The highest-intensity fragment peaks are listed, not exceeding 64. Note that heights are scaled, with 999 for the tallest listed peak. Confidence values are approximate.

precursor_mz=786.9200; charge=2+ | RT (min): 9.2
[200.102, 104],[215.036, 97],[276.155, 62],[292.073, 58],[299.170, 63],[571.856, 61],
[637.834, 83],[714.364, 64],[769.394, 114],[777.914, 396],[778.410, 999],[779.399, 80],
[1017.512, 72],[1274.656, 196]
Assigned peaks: y2 +EK at 276.155 | y8 at 1017.512 | y11 +GSL at 1274.656 | y11++ at 637.834 | b2 +QA at 200.102 | b3 +V at 299.170 | y13-NH3++ at 714.364 | precursor-H2O++ at 777.914 | precursor-NH3++ at 778.410
Top candidate: QAVGSLQQNKDKEK
Match probability: 0.90
Could also be: none in contention
Formula: C65H113N21O24
Monoisotopic mass: 1571.8267 Da
Bond coverage: 4 of 13
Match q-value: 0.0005
Organism: Nasonia vitripennis
Neutral mass: 1571.825 Da
Residues the ladder does not order: Q1-A2, G4-L6, Q7-K12, E13-K14

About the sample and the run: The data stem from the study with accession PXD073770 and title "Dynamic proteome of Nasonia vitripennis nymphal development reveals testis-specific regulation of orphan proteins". Source species: Nasonia vitripennis. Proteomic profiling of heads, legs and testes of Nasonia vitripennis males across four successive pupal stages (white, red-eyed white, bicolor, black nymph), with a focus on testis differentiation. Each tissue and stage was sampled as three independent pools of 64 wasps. Protease: trypsin. Mass spectrometer: Q Exactive HF.